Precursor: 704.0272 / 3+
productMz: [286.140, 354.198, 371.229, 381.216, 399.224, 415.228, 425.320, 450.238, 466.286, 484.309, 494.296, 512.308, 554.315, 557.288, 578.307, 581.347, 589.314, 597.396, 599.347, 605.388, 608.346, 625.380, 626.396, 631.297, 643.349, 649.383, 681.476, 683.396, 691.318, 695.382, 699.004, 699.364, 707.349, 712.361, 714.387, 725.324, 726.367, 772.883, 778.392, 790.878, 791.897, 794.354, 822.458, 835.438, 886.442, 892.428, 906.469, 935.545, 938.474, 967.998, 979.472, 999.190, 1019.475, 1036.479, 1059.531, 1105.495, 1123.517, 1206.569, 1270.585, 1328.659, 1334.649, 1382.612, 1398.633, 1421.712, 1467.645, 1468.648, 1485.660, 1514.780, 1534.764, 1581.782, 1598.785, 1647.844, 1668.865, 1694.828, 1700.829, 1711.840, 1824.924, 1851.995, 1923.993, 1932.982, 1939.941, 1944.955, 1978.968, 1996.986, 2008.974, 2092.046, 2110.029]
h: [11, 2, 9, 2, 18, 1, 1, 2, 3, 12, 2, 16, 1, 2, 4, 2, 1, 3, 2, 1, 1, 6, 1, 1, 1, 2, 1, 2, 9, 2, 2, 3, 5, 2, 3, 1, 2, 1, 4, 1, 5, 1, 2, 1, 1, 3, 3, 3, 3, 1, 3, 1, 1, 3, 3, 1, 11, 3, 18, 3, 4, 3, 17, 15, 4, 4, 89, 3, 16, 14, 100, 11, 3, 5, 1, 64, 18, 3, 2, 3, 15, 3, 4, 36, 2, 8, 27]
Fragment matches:
mz,ion
578.307,y4
707.349,y5 +E
778.392,y6 +A
892.428,y7 +N
979.472,y8 +S
1036.479,y9 +G
1123.517,y10 +S
1270.585,y11 +F
1398.633,y12 +Q
1485.660,y13 +S
1711.840,y15 +LI
1824.924,y16 +L
1939.941,y17 +D
1996.986,y18 +G
286.140,b3 +LGD
399.224,b4 +L
512.308,b5 +L
643.349,y5-64
714.387,y6-64
1105.495,y10-18
1334.649,y12-64
691.318,y12-17^2+
1467.645,y13-18
1468.648,y13-17
1534.764,y14-64
790.878,y14-18^2+
1647.844,y15-64
1694.828,y15-17
1932.982,y18-64
1978.968,y18-18
381.216,b4-18
494.296,b5-18
822.458,b8-18
371.229,a4
484.309,a5
Best hit: LGDLLISQFSGSNAEQM(ox)RK (prob. 0.99)
Error: +3.5 ppm
Bonds covered: 15 of 18
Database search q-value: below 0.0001
Species: Mus musculus
Neutral mass: 2109.060 Da
Residues whose order the peaks leave open: Q16-K19

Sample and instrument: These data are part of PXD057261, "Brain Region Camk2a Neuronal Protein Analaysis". The specimen is from Mus musculus. Sample details: extract: BONCAT-labelled protein enrichment (DBCO beads). Enzyme used for proteolysis: trypsin. Spectra were acquired on timsTOF Pro.